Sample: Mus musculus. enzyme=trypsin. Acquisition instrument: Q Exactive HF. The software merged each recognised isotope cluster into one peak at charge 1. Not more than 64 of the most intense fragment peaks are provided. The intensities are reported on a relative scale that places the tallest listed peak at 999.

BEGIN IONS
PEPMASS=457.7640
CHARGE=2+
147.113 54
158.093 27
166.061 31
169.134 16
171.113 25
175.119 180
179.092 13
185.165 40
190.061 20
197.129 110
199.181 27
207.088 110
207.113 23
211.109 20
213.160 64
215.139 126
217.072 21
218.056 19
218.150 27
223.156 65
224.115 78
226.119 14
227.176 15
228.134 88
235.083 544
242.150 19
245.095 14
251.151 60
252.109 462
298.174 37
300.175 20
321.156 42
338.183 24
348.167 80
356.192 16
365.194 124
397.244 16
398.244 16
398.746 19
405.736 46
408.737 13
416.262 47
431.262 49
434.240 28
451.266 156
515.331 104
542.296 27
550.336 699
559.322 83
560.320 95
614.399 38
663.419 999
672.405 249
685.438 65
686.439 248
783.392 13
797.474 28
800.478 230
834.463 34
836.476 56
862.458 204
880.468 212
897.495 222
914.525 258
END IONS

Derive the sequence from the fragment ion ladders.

The precursor, m/z 457.7640 with charge state 2+, has neutral mass 913.513 Da.

y series | from C-terminus | start H2O + H+ (19.018):
y1 175.119: +156.101 = R
y2 338.183: +163.064 = Y
y3 451.266: +113.083 = L/I
y4 550.336: +99.070 = V
y5 663.419: +113.083 = L/I
y6 800.478: +137.059 = H
MH+ - last y ion: 114.04 = N

The b series goes from the N-terminus, and its starting value is a proton (1.007):
b2 252.109: +251.102 = tentatively H + N, order unknown
b3 365.194: +113.085 = L/I

Peptide matched to the spectrum: NHLVLYR, computed mass 913.513 Da. The mass differences alone cannot distinguish L from I.

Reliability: 99%
Explained peaks:
  158.09 y1-NH3
  175.12 y1
  185.17 internal LV-CO
  213.16 internal LV
  223.16 internal HL-CO
  224.12 a2
  235.08 b2-NH3
  251.15 internal HL
  252.11 b2
  321.16 y2-NH3
  338.18 y2
  348.17 b3-NH3
  365.19 b3
  434.24 y3-NH3
  451.27 y3
  550.34 y4
  560.32 b5-NH3
  663.42 y5
  800.48 y6
  914.53 p